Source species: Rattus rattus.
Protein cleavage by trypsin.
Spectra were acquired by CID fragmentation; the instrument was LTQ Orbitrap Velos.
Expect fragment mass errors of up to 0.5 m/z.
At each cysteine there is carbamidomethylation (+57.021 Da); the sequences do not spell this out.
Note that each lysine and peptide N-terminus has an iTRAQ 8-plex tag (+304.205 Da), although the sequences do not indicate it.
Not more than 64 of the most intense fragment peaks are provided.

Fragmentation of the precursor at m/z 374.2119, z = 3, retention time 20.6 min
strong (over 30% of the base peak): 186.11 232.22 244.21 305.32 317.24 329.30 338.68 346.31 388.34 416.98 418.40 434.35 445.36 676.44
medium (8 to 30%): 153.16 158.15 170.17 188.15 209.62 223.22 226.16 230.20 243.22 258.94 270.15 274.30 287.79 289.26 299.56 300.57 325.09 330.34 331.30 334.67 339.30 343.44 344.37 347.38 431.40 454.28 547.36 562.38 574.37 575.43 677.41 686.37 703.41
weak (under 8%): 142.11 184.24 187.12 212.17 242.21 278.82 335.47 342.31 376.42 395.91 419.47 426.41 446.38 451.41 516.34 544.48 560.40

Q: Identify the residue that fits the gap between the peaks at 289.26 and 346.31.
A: The residue matching the gap of 57.05 is glycine (G), residue mass 57.02.

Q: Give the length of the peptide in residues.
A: The peptide has 8 residues.

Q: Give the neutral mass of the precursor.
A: Multiplying (m/z − 1.00728) by 3 gives a neutral mass of 1119.614 Da.

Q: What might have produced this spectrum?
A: EIEVGGGR [0.95]

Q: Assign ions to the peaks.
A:
ion	m/z
y2	232.22
y3	289.26
y4	346.31
y5^2+	223.22
y6	574.37
y6^2+	287.79
b1	434.35
b2	547.36
b3	676.44
b4^2+	388.34
b5^2+	416.98
y1-NH3	158.15
y6-H2O^2+	278.82
y5 or b6^2+	445.36
y6 13C	575.43
b3 13C	677.41

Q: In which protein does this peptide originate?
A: Small ribosomal subunit protein eS7 (Rps7, P62083, Rattus norvegicus), residues 50 to 57; the same sequence is also encoded elsewhere (other genes: 2).

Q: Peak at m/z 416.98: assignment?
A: Peak m/z 416.98 -> b5^2+: the first 5 residues (EIEVG), charge 2+.